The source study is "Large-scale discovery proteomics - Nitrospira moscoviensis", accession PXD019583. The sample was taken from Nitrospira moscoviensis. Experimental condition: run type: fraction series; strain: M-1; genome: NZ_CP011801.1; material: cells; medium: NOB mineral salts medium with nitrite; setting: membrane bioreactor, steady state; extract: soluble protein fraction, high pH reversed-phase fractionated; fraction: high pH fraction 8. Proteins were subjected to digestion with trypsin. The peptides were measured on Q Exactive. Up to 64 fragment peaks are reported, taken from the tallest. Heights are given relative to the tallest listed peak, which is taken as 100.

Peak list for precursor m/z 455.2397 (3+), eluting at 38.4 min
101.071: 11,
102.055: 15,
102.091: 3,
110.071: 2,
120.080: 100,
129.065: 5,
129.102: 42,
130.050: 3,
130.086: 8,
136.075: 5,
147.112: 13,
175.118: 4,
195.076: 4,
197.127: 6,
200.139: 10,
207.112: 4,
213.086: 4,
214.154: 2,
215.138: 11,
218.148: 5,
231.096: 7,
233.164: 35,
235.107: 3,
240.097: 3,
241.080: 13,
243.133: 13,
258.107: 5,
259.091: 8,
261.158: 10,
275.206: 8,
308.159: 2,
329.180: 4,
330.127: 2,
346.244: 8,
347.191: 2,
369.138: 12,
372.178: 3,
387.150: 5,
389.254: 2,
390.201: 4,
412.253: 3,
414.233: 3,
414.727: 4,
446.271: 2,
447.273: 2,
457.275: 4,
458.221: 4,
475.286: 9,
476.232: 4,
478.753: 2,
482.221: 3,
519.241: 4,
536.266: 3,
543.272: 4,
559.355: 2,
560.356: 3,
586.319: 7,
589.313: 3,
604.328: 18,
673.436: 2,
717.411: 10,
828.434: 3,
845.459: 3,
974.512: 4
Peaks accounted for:
y(1) +K: 147.11
y(2) +K: 275.21
y(3) +A: 346.24
y(4) +E: 475.29
y(5) +E: 604.33
y(6) +I: 717.41
y(8) +EQ: 974.51
b(2) +FL: 261.16
b(3) +E: 390.20
b(4) +E: 519.24
y(1)-H2O: 129.10
y(1)-NH3: 130.09
y(4)-H2O: 457.28
y(5)-H2O: 586.32
y(7)-NH3: 828.43
y(7)-H2O²⁺: 414.23
y(7)-NH3²⁺: 414.73
y(8)-H2O²⁺: 478.75
y(9)-H2O²⁺: 543.27
a(2): 233.16
int. AK: 200.14
int. LE-CO: 215.14
int. EE-CO: 231.10
int. EQ-H2O: 240.10
int. EE-H2O: 241.08
int. LE: 243.13
int. EQ: 258.11
int. EE: 259.09
int. EAK: 329.18
int. EEA: 330.13
int. EEQ-H2O: 369.14
int. EEQ: 387.15
int. EEAK: 458.22
imm(Q): 101.07
imm(E): 102.06
imm(F): 120.08
Candidate: FLEEQIEEAKK
Match probability: 99%
Modifications: none
Molecular formula: C61H98N14O21
Calculated mass: 1362.7031 Da
Precursor mass error: -4.3 ppm
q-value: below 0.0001
Protein match: Isocitrate dehydrogenase [NADP] (idh, A0A0K2G8E9)